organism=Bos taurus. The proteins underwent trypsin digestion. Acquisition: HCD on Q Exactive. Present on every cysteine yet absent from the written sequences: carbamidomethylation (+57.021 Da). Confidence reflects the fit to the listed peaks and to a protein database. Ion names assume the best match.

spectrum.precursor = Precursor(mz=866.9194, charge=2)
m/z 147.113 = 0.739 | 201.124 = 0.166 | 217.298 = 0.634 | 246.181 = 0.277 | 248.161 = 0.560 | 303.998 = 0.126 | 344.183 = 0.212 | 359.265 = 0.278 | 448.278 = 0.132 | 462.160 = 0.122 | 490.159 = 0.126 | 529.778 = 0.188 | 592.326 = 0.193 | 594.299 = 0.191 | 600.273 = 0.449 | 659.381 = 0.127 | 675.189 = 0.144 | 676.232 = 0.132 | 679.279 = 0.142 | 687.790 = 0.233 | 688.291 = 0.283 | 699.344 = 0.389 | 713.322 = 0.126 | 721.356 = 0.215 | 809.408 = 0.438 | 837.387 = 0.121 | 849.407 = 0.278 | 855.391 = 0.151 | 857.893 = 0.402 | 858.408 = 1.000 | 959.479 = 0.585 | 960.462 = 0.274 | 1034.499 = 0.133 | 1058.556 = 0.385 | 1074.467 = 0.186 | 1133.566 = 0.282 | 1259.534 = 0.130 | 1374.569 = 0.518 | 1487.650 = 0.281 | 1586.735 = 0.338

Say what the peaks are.
147.113 = y(1), 246.181 = y(2), 359.265 = y(3), 659.381 = y(6), 1034.499 = y(9), 1133.566 = y(10), 809.408 = y(14)++, 600.273 = b(5), 699.344 = b(6), 1074.467 = b(9), 1259.534 = b(11), 1374.569 = b(12), 687.790 = b(12)++, 1487.650 = b(13), 1586.735 = b(14), 679.279 = b(12)-NH3++, 858.408 = parent-NH3++, 688.291 = b(12)++ isotope

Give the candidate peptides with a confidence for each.
1) DRVNDVCTNGQDLVK: secure

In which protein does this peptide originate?
Spectrin alpha chain, non-erythrocytic 1 (SPTAN1, A0A3Q1N827), residues 1929 to 1943.

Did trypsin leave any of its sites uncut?
missed=1; after R2.

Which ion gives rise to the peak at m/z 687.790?
m/z 687.790 is assigned as b(12)++, that is, the first 12 residues (DRVNDVCTNGQD), charge 2+.

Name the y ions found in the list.
y1, y2, y3, y6, y9, y10 and y14.